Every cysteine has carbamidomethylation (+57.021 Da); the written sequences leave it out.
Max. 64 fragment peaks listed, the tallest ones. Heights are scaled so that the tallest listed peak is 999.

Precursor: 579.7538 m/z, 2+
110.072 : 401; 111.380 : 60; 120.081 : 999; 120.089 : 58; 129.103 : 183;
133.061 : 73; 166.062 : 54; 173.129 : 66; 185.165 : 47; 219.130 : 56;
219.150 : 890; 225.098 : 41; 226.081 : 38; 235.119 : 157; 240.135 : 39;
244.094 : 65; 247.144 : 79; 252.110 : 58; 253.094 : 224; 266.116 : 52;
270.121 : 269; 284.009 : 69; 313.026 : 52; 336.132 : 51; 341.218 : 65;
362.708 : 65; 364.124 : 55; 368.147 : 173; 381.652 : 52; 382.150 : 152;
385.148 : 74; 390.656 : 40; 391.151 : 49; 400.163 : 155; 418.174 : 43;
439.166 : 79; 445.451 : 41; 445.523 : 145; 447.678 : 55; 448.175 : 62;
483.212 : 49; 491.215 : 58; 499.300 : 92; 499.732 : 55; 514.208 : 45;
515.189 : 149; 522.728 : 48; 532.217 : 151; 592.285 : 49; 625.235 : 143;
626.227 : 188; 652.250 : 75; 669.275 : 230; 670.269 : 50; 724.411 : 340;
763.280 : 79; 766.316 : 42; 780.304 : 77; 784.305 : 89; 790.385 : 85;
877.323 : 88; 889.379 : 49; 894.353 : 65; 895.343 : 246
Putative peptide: FVQDHFDHN (high)
Molecular formula: C52H67N15O16
Calculated mass: 1157.4890 Da
Mass error: +3.5 ppm
Matched intensity: 57%
Bond coverage: 7 of 8
From protein: Ras-related protein Rab-31 (RAB31, Q13636)
Protein positions: 26-34
Organism: Homo sapiens
Ions assigned: imm. H 110.072, imm. F 120.081, y1 133.061, a2 219.150, int QD 244.094, b2 247.144, y2-H2O 252.110, y2-NH3 253.094, y2 270.121, y3 385.148, int DHF 400.163, y7-H2O 2+ 447.678, y7-NH3 2+ 448.175, y4-H2O 514.208, y4-NH3 515.189, y4 532.217, y5-NH3 652.250, y5 669.275, y6 784.305, b7 889.379, y7-H2O 894.353, y7-NH3 895.343

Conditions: This one is from Homo sapiens. Note that fragmentation was by HCD.